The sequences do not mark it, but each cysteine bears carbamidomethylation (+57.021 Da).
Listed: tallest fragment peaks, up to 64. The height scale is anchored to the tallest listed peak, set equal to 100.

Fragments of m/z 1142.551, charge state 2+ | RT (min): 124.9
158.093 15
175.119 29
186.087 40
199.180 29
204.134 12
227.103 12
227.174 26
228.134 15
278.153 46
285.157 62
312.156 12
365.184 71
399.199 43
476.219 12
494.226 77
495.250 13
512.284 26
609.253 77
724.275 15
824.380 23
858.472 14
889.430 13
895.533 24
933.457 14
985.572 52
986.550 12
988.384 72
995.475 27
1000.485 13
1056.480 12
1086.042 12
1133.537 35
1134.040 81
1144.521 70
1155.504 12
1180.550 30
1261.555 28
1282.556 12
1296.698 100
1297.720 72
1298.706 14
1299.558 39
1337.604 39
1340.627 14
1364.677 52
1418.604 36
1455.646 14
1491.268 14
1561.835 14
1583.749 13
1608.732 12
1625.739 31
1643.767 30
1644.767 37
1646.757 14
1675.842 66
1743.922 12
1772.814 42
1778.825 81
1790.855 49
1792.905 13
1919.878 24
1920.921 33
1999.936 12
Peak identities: y2 = 278.153; y3 = 365.184; y4 = 494.226; y5 = 609.253; y6 = 724.275; y8 = 988.384; y11 = 1299.558; y12 = 1455.646; y14 = 1625.739; y15 = 1772.814; y17 = 1999.936; y17^2 = 1000.485; b2 = 186.087; b3 = 285.157; b4 = 399.199; b5 = 512.284; b9 = 985.572; b12 = 1296.698; b15 = 1675.842; b16 = 1790.855; b17 = 1919.878; y4-H2O = 476.219; y14-NH3 = 1608.732; b5-NH3 = 495.250; b18-NH3^2 = 995.475; a2 = 158.093; precursor-H2O^2 = 1133.537; precursor-NH3^2 = 1134.040; internal NI = 228.134; internal PVD = 312.156
Putative peptide: NAVNIFGLRPVDYTDDESMK
ID confidence: almost certain, 99%
Also possible: none
Chemical formula: C99H154N26O34S
Share of listed intensity explained: 58%

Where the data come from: Taxonomy: Homo sapiens. Sample details: strain: LoVo. The digesting enzyme was trypsin. MS2 fragmentation method: HCD.